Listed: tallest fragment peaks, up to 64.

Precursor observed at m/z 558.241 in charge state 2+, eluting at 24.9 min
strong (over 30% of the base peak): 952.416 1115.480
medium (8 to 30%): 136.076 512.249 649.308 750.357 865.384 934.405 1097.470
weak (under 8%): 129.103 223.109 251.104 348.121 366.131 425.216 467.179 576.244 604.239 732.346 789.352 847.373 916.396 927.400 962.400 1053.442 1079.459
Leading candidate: STHAPTHSDY
Chance of being right: 0.80
Other contenders: QAMWSKDSY, 0.05
The fragments do not clearly separate these candidates.
Peak annotations for the leading candidate:
- imm Y, 136.076
- y3-18, 366.131
- y5-18, 604.239
- b7, 732.346
- b9-18, 916.396
- y8, 927.400
- b9, 934.405
- p, 1115.480

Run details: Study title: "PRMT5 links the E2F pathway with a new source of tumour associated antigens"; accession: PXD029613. The sample derives from Homo sapiens. The spectra come from peptides that were not subjected to protease digestion. Acquired on Orbitrap Fusion Lumos.